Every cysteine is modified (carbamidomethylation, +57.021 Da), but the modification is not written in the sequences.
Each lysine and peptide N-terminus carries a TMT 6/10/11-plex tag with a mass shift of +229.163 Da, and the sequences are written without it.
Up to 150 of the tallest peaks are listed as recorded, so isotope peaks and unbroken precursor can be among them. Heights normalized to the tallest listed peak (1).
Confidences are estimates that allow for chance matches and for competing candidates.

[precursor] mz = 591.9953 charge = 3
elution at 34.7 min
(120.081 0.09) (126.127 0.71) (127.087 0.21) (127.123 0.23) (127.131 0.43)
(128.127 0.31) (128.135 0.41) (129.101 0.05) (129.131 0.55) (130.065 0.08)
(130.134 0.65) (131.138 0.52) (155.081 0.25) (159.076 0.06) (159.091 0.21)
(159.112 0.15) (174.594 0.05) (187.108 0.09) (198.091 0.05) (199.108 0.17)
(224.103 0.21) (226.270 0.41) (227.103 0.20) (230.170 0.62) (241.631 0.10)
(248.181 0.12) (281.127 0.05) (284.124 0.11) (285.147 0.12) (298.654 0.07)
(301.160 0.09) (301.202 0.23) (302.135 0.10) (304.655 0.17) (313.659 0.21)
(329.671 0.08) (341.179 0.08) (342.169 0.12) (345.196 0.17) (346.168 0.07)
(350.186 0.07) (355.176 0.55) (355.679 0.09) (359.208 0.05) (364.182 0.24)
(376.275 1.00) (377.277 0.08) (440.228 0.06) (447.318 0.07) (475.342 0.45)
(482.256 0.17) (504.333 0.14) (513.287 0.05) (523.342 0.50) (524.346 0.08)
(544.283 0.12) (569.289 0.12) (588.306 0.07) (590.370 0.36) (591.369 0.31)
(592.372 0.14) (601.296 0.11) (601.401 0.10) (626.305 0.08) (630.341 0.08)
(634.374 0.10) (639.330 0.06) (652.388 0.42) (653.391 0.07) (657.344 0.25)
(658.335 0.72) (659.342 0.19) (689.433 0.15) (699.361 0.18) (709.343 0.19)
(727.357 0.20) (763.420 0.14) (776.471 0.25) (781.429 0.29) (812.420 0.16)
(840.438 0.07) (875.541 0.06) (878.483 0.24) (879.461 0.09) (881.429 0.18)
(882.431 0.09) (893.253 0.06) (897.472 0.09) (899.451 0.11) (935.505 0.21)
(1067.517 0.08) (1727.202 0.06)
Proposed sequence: EGQGGPGSVSVDVK
Est. probability: 99%
Modifications: only the fixed ones | Chemical formula: C70[13C]8H130N18[15N]2O26 | Theoretical neutral mass: 1772.9674 Da | Backbone bonds with an ion: 10 of 13 | Protein match: Synemin (SYNM, O15061) | Residues: 974-987 | Stretches of unproven order: G2-Q3, P6-G7
Matched peaks:
126.127: reporter ion
127.123: reporter ion
127.131: reporter ion
128.127: reporter ion
128.135: reporter ion
129.131: reporter ion
130.134: reporter ion
131.138: reporter ion
230.170: tag ion
284.124: internal-SVD-H2O
302.135: internal-SVD
341.179: internal-PGSV
359.208: b1
376.275: y1
377.277: y1 M+1
475.342: y2
544.283: b3
590.370: y3
630.341: a5
658.335: b5
659.342: b5 M+1
689.433: y4
776.471: y5
812.420: b7
875.541: y6
881.429: b8-H2O
882.431: b8-H2O M+1
899.451: b8
1067.517: b10-H2O

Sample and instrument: This sample is of Homo sapiens origin. Sample details: strain: SaOS-2; material: osteosarcoma cells; tmt mix: MST4 overexpression and empty vector control, three replicates each. Protease: trypsin. Instrument = Orbitrap Fusion; fragmentation = HCD.